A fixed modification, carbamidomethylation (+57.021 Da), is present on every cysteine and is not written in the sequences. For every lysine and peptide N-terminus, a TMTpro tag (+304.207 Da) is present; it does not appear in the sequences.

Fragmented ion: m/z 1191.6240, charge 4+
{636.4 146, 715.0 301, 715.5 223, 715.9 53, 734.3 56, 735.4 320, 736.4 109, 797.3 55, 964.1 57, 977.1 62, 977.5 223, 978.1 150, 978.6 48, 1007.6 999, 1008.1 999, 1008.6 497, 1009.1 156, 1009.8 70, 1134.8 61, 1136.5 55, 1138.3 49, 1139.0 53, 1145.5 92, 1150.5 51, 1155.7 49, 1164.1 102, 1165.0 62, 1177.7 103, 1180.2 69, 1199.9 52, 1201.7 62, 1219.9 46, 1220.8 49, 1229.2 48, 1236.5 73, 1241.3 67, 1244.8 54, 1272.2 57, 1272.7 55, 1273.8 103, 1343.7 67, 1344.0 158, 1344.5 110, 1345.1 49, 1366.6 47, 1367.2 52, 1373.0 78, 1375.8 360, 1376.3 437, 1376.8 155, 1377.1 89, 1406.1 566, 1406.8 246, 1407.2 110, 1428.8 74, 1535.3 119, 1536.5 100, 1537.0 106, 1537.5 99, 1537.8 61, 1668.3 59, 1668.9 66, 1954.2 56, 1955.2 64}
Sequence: no confident match
Observed mass: 4762.467 Da

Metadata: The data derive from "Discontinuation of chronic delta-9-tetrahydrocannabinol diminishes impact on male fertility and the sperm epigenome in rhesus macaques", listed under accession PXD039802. Species of origin: Macaca mulatta. Conditions of this sample: run type: fraction series; material: seminal fluid; mixed conditions: pre-THC, moderate THC, heavy THC and post-discontinuation samples plus pooled reference. The protease used was trypsin. Instrument | Orbitrap Fusion. MS2 resolution: low (0.5 m/z tolerance).